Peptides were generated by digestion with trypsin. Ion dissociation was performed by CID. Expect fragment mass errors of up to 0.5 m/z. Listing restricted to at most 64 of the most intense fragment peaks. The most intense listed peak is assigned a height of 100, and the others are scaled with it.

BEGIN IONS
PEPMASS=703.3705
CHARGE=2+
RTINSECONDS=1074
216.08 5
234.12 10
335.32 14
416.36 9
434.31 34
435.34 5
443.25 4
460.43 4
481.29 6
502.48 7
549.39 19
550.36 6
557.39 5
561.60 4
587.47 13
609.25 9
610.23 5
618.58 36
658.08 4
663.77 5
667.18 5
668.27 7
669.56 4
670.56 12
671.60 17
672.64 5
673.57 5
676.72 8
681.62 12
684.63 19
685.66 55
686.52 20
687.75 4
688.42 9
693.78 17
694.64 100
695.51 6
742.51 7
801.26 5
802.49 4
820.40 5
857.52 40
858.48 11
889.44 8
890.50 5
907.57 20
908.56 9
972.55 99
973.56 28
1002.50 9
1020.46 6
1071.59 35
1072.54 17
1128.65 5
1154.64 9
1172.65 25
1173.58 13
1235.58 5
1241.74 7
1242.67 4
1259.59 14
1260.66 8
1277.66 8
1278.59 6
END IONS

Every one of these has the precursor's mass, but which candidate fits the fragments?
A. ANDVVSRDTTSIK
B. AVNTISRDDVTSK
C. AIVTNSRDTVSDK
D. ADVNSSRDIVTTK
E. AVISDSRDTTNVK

B fits best. The b and y ion matches total 7 for A, 17 for B, 8 for C, 7 for D and 6 for E.

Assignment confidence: near certain, 99%
Peak identities:
- y2, 234.12
- y3, 335.32
- y4-H2O, 416.36
- y4, 434.31
- y4 M+1, 435.34
- b5-H2O, 481.29
- y5, 549.39
- y5 M+1, 550.36
- y10(2+), 561.60
- y11(2+), 618.58
- prec-H2O(2+), 694.64
- b7, 742.51
- y7, 820.40
- b8, 857.52
- b8 M+1, 858.48
- y8-H2O, 889.44
- y8, 907.57
- y8 M+1, 908.56
- b9, 972.55
- b9 M+1, 973.56
- y9-H2O, 1002.50
- y9, 1020.46
- b10, 1071.59
- b10 M+1, 1072.54
- b11-H2O, 1154.64
- b11, 1172.65
- b11 M+1, 1173.58
- y11, 1235.58
- b12-H2O, 1241.74
- b12, 1259.59
- b12 M+1, 1260.66